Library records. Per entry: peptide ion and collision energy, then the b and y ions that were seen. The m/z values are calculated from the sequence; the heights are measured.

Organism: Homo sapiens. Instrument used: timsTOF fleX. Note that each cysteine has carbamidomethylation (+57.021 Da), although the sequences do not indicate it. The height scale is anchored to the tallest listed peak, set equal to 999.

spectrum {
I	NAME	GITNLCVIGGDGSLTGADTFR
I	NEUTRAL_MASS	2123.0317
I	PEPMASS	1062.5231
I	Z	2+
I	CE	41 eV
871.471(828) [b8]
880.452(802) [y8]
928.492(131) [b9]
1024.506(736) [y10]
1196.554(999) [y12]
}

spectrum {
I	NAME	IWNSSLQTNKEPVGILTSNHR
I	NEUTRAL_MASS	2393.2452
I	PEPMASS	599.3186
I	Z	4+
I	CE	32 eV
783.423(673) [y14^2]
829.420(116) [b7]
840.469(358) [y7]
847.453(778) [y15^2]
897.490(442) [y8]
903.995(915) [y16^2]
947.511(999) [y17^2]
991.027(463) [y18^2]
996.559(599) [y9]
1044.511(126) [b9]
1048.048(273) [y19^2]
1093.611(579) [y10]
}

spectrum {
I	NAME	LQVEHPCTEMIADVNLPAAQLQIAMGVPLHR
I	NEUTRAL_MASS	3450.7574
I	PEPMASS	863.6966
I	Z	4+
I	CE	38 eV
801.451(615) [y15^2]
812.379(676) [b14^2]
857.993(738) [y16^2]
864.403(599) [b7]
869.400(569) [b15^2]
880.482(599) [y8]
915.014(938) [y17^2]
925.942(999) [b16^2]
964.549(938) [y18^2]
965.451(430) [b8]
993.566(507) [y9]
1022.062(768) [y19^2]
1045.506(784) [b19^2]
1057.581(569) [y20^2]
1094.494(799) [b9]
1121.625(522) [y10]
1166.077(169) [b21^2]
1225.534(369) [b10]
1362.767(953) [y12]
}

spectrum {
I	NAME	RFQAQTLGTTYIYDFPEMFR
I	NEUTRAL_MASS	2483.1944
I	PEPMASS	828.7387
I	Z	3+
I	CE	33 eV
690.818(849) [y10^2]
741.342(362) [y11^2]
772.399(312) [b13^2]
845.463(137) [b7]
902.484(500) [b8]
903.446(999) [b15^2]
927.443(150) [y15^2]
941.419(949) [y7]
1003.532(275) [b9]
1104.482(599) [y8]
1104.580(762) [b10]
1217.566(999) [y9]
1267.643(125) [b11]
1380.727(562) [b12]
}

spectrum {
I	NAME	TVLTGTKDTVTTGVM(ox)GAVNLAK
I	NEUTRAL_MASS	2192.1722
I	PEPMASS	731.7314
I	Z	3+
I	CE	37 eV
761.395(517) [b15^2]
819.439(70) [y8]
917.494(175) [b9]
918.508(538) [y9]
940.493(349) [y19^2]
975.529(999) [y10]
988.522(168) [b20^2]
997.035(349) [y20^2]
1016.562(245) [b10]
1117.610(447) [b11]
1177.625(84) [y12]
1275.679(384) [b13]
}

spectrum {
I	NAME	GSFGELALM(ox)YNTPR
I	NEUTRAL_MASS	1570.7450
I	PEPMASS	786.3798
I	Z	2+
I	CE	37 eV
478.193(474) [b5]
591.277(939) [b6]
662.314(303) [b7]
797.361(717) [y6]
910.445(484) [y7]
922.434(333) [b9]
981.482(999) [y8]
1085.497(111) [b10]
1094.566(101) [y9]
1199.540(131) [b11]
1280.630(272) [y11]
}

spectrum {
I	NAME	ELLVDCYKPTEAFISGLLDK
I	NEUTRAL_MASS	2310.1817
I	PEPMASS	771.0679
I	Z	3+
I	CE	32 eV
710.345(728) [b12^2]
892.514(328) [y8]
928.959(714) [y16^2]
978.493(999) [y17^2]
1035.035(685) [y18^2]
}

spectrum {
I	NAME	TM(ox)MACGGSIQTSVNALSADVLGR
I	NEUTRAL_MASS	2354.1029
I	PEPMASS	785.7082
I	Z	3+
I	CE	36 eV
815.942(213) [y16^2]
830.473(893) [y8]
872.963(723) [y18^2]
901.510(617) [y9]
925.358(446) [b9]
1015.553(446) [y10]
1053.416(999) [b10]
1114.621(553) [y11]
}

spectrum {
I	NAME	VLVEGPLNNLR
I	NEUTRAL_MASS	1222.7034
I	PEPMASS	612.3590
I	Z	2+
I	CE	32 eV
726.426(300) [y6]
912.490(346) [y8]
1011.558(999) [y9]
1049.599(85) [b10]
1124.642(85) [y10]
}

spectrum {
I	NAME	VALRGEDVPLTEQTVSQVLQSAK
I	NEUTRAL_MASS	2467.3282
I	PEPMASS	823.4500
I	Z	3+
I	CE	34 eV
741.389(297) [b7]
755.399(262) [b14^2]
840.457(143) [b8]
860.484(321) [y8]
912.479(999) [b17^2]
959.552(916) [y9]
962.013(820) [b18^2]
986.515(511) [y18^2]
1018.555(738) [b19^2]
1050.594(500) [b10]
1060.600(309) [y10]
1082.584(511) [b20^2]
1151.642(464) [b11]
1161.619(547) [b22^2]
1188.658(285) [y11]
}